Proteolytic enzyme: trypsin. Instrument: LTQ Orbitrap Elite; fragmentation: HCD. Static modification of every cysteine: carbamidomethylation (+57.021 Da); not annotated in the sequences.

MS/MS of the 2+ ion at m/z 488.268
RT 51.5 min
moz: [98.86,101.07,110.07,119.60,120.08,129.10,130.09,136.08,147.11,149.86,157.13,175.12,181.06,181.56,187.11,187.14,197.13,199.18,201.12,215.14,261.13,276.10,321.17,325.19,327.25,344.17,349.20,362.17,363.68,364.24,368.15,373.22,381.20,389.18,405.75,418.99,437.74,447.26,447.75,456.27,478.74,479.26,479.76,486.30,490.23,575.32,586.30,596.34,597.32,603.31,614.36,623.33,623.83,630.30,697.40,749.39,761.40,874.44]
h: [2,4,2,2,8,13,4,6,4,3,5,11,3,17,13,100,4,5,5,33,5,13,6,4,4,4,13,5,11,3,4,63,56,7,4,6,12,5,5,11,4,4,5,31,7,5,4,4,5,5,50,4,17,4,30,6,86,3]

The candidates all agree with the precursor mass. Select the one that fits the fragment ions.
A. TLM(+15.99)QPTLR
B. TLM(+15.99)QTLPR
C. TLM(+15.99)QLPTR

TLM(+15.99)QLPTR, option C.

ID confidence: very high, 99%
Assignments:
mz,ion
175.12,y1 +R
373.22,y3 +PT
486.30,y4 +L
614.36,y5 +Q
761.40,y6 +M(+15.99)
381.20,y6++
437.74,y7++ +L
215.14,b2 +TL
362.17,b3 +M(+15.99)
490.23,b4 +Q
603.31,b5 +L
697.40,y6-CH4SO
349.20,y6-CH4SO++
405.75,y7-CH4SO++
197.13,b2-H2O
344.17,b3-H2O
187.14,a2
575.32,a5
456.27,precursor-CH4SO++
479.26,precursor-H2O++
261.13,internal LM(+15.99)
276.10,internal M(+15.99)Q
389.18,internal LM(+15.99)Q
101.07,Imm-Q